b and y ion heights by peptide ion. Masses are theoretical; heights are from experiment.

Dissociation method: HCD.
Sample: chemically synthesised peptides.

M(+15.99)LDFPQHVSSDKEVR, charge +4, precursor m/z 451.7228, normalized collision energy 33
```
1056.543: 13 (y9)
919.484: 30 (y8)
820.416: 75 (y7)
772.379: 5 (y13 2+)
748.333: 6 (b6)
733.384: 19 (y6)
714.865: 11 (y12 2+)
646.352: 11 (y5)
641.331: 76 (y11 2+)
637.280: 2 (b11 2+)
592.805: 13 (y10 2+)
531.325: 38 (y4)
528.775: 86 (y9 2+)
523.222: 7 (b4)
515.255: 2 (y13 3+)
476.913: 18 (y12 3+)
460.246: 38 (y8 2+)
427.890: 85 (y11 3+)
410.712: 50 (y7 2+)
403.230: 84 (y3)
395.539: 2 (y10 3+)
376.154: 13 (b3)
367.196: 16 (y6 2+)
352.853: 19 (y9 3+)
323.680: 6 (y5 2+)
274.187: 100 (y2)
266.166: 22 (y4 2+)
261.127: 16 (b2)
245.133: 3 (y6 3+)
175.119: 46 (y1)
```

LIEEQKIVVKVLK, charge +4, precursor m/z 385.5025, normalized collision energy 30
```
926.676: 15 (y8)
798.581: 42 (y7)
741.414: 20 (b6)
685.497: 98 (y6)
656.914: 100 (y11 2+)
592.392: 34 (y10 2+)
586.429: 79 (y5)
527.871: 15 (y9 2+)
487.360: 72 (y4)
475.973: 34 (y12 3+)
463.842: 19 (y8 2+)
399.794: 11 (y7 2+)
359.265: 74 (y3)
343.252: 13 (y6 2+)
260.197: 94 (y2)
227.175: 38 (b2)
147.113: 71 (y1)
```

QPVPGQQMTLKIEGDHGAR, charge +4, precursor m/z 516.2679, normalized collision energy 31
```
982.506: 3 (y9)
869.439: 3 (y16 2+)
854.411: 10 (y8)
820.912: 8 (y15 2+)
792.402: 1 (y14 2+)
741.327: 13 (y7)
728.372: 8 (y13 2+)
664.343: 15 (y12 2+)
612.984: 6 (y17 3+)
612.285: 11 (y6)
607.320: 3 (b6)
598.823: 23 (y11 2+)
579.962: 100 (y16 3+)
555.263: 1 (y5)
548.299: 15 (y10 2+)
547.611: 13 (y15 3+)
528.603: 3 (y14 3+)
491.757: 24 (y9 2+)
485.917: 3 (y13 3+)
479.261: 3 (b5)
443.231: 6 (y12 3+)
440.236: 20 (y4)
427.709: 15 (y8 2+)
399.551: 4 (y11 3+)
371.167: 3 (y7 2+)
365.868: 1 (y10 3+)
328.174: 3 (y9 3+)
325.187: 6 (b3)
306.646: 8 (y6 2+)
303.178: 15 (y3)
220.622: 13 (y4 2+)
175.119: 6 (y1)
```

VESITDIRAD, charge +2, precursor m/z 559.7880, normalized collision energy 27
```
1019.500: 10 (y9)
890.458: 100 (y8)
803.426: 16 (y7)
690.342: 65 (y6)
645.309: 1 (b6)
589.294: 19 (y5)
530.282: 2 (b5)
510.254: 2 (y9 2+)
474.267: 29 (y4)
445.733: 2 (y8 2+)
429.234: 3 (b4)
402.217: 1 (y7 2+)
361.183: 8 (y3)
345.674: 2 (y6 2+)
316.150: 25 (b3)
229.118: 76 (b2)
205.082: 2 (y2)
```

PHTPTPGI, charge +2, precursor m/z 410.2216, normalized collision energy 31
```
688.341: 8 (b7)
534.267: 26 (b5)
433.219: 2 (b4)
387.224: 2 (y4)
344.674: 2 (b7 2+)
336.167: 32 (b3)
286.176: 92 (y3)
267.637: 2 (b5 2+)
235.119: 100 (b2)
189.123: 6 (y2)
132.102: 21 (y1)
```

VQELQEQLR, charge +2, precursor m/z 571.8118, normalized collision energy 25
```
1043.548: 3 (y8)
968.505: 1 (b8)
915.489: 100 (y7)
855.421: 1 (b7)
786.447: 31 (y6)
727.362: 2 (b6)
673.363: 29 (y5)
598.320: 3 (b5)
545.304: 18 (y4)
522.278: 18 (y8 2+)
470.261: 7 (b4)
416.262: 6 (y3)
393.727: 1 (y6 2+)
357.177: 24 (b3)
288.203: 5 (y2)
228.134: 57 (b2)
175.119: 6 (y1)
```

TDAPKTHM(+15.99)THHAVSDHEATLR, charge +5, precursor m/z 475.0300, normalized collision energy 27
```
928.448: 8 (y8)
726.389: 6 (y6)
695.341: 10 (y18 3+)
662.990: 12 (y17 3+)
620.292: 29 (y16 3+)
618.310: 20 (y11 2+)
589.330: 73 (y5)
586.609: 12 (y15 3+)
549.781: 41 (y10 2+)
540.923: 18 (y14 3+)
514.262: 37 (y9 2+)
513.267: 12 (b5)
491.911: 10 (y13 3+)
481.898: 6 (b13 3+)
464.728: 39 (y8 2+)
460.288: 90 (y4)
458.229: 10 (y12 3+)
448.875: 8 (b12 3+)
425.196: 12 (b11 3+)
421.212: 16 (y7 2+)
412.542: 57 (y11 3+)
389.251: 35 (y3)
363.698: 45 (y6 2+)
288.203: 14 (y2)
288.119: 14 (b3)
217.082: 100 (b2)
175.119: 37 (y1)
```

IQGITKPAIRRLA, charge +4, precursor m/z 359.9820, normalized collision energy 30
```
796.515: 3 (y7)
598.385: 18 (y11 2+)
569.875: 14 (y10 2+)
513.333: 96 (y9 2+)
462.809: 34 (y8 2+)
412.255: 12 (b4)
399.259: 47 (y11 3+)
398.761: 100 (y7 2+)
380.252: 3 (y10 3+)
359.240: 1 (y3)
350.235: 4 (y6 2+)
342.557: 4 (y9 3+)
314.716: 1 (y5 2+)
299.171: 6 (b3)
266.177: 3 (y7 3+)
242.150: 4 (b2)
```

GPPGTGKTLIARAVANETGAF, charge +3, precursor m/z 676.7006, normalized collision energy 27
```
937.510: 6 (y19 2+)
932.008: 76 (b20 2+)
896.489: 74 (b19 2+)
867.979: 26 (b18 2+)
817.455: 38 (b17 2+)
752.933: 17 (b16 2+)
695.912: 9 (b15 2+)
660.393: 16 (b14 2+)
575.341: 3 (b12 2+)
410.203: 3 (b5)
395.193: 5 (y4)
294.145: 5 (y3)
237.123: 14 (y2)
166.086: 100 (y1)
155.081: 13 (b2)
```

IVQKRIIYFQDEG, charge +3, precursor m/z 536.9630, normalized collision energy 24
```
1014.646: 1 (b8)
851.583: 3 (b7)
767.425: 15 (b12 2+)
702.904: 100 (b11 2+)
645.390: 28 (b10 2+)
581.361: 19 (b9 2+)
507.827: 10 (b8 2+)
426.295: 3 (b7 2+)
341.218: 1 (b3)
320.109: 3 (y3)
213.160: 5 (b2)
205.082: 3 (y2)
```

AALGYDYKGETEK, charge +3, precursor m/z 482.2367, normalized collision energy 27
```
1189.537: 3 (y10)
1132.516: 2 (y9)
969.452: 8 (y8)
854.425: 7 (y7)
691.362: 7 (y6)
687.333: 22 (y12 2+)
651.814: 100 (y11 2+)
595.272: 87 (y10 2+)
566.761: 15 (y9 2+)
563.267: 13 (y5)
485.230: 6 (y8 2+)
427.716: 12 (y7 2+)
377.203: 3 (y3)
276.155: 1 (y2)
256.166: 2 (b3)
147.113: 6 (y1)
143.081: 16 (b2)
```